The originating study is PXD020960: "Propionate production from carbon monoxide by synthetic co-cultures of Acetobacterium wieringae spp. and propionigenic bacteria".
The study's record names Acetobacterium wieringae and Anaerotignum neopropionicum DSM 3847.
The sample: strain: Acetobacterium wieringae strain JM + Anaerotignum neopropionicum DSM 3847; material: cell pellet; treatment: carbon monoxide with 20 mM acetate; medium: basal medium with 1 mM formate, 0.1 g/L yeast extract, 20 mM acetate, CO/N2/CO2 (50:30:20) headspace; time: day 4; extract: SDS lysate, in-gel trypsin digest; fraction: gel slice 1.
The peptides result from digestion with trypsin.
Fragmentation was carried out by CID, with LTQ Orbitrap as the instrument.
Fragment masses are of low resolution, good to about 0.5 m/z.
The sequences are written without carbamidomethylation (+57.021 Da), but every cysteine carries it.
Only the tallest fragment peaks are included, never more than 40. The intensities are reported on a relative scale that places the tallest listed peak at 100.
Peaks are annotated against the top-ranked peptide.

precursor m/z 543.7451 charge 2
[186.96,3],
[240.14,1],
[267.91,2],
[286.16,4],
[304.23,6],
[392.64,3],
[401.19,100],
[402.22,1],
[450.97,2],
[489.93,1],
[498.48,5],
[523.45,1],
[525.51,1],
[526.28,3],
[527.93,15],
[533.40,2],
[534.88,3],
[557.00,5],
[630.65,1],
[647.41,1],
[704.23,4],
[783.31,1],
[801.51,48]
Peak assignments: 186.96 = b2, 304.23 = y2, 401.19 = y7^2, 526.28 = a6, 533.40 = y4, 534.88 = prec-H2O^2, 704.23 = y6, 801.51 = y7
Candidate: EGVPGNNDER
Chance of being right: 0.99
Formula: C42H67N15O19 | Calculated mass: 1085.4738 Da | Intensity explained: 79% | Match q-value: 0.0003 | Taxon: Acetobacterium wieringae | Order not fixed by the main ion series: E1-G2, G5-N6, N7-D8, E9-R10